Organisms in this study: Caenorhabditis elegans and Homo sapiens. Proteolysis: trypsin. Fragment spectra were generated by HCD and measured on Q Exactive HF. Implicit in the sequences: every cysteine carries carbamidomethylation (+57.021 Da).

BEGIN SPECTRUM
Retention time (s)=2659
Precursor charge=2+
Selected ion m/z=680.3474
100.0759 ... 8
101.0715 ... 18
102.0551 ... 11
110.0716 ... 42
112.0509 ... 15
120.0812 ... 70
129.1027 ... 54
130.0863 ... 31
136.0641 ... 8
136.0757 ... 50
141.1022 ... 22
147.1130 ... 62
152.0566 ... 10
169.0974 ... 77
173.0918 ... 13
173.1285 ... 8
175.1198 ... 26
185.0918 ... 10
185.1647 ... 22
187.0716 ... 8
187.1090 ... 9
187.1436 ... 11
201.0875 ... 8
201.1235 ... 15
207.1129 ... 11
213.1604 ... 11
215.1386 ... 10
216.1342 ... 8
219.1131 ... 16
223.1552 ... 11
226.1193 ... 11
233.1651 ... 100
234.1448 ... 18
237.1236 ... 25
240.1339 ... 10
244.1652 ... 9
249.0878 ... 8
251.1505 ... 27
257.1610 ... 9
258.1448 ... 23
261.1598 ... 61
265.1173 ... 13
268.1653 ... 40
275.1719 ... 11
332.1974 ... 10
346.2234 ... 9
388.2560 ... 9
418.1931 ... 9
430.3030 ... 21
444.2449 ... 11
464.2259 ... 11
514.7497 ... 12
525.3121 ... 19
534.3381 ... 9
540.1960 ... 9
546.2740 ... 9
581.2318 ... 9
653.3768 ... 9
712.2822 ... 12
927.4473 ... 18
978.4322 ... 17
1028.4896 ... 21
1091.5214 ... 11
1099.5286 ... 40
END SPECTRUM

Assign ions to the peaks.
147.1130 = y1 | 275.1719 = y2 | 388.2560 = y3 | 525.3121 = y4 | 653.3768 = y6 | 927.4473 = y8 | 464.2259 = y8^2 | 1028.4896 = y9 | 514.7497 = y9^2 | 1099.5286 = y10 | 261.1598 = b2 | 332.1974 = b3 | 129.1027 = y1-18 | 130.0863 = y1-17 | 257.1610 = y2-18 | 258.1448 = y2-17 | 233.1651 = a2 | 173.0918 = internal AT | 219.1131 = internal FA | 223.1552 = internal HI-28 | 251.1505 = internal HI | 101.0715 = imm. Q | 110.0716 = imm. H | 120.0812 = imm. F

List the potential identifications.
IFATCNGAHIQK
Confidence: 0.99

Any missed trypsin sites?
No missed sites.